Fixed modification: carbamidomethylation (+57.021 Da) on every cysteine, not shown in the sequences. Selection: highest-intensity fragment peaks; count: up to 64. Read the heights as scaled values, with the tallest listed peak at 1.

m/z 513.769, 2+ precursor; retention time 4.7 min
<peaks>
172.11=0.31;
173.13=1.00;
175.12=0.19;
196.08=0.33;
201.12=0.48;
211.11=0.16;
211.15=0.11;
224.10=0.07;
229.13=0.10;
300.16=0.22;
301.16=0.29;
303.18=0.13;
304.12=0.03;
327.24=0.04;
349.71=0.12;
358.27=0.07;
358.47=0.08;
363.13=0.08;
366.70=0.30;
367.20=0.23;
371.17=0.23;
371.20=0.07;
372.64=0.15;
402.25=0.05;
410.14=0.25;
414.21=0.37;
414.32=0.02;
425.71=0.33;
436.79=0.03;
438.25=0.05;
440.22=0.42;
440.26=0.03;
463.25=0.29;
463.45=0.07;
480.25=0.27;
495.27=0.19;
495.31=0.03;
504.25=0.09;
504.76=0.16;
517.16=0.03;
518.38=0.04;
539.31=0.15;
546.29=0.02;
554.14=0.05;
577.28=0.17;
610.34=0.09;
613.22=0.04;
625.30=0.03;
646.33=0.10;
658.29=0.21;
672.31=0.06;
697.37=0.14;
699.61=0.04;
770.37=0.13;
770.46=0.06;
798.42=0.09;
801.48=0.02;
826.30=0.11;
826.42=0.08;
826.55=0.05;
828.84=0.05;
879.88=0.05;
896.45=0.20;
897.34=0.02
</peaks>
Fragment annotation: {"a2+": 173.13, "y1+": 175.12, "b2+": 201.12, "y2+": 303.18, "y3+": 402.25, "y8++": 463.25, "prec-H2O++": 504.76, "y4+": 539.31, "y5+": 610.34, "b6+": 625.30, "y6+": 697.37, "y7+": 826.42}
Sequence: TVESAHVQR
Conf.: near certain
PTMs: none
Theoretical neutral mass: 1025.5254 Da
Intensity explained: 29%
Precursor neutral mass: 1025.523 Da
Order taken from the database: none

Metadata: The analysed material came from Homo sapiens. Proteomic effects of CRISPR/Cas9-mediated POR knockdown in the human hepatic cell line HepaRG were studied. Two independent POR knockdown lines were compared with a vector control line using label-free LC-MS/MS, with three biological replicates each. Enzymatic digestion was performed using trypsin. Mass spectrometer used: 6550 iFunnel Q-TOF LC/MS.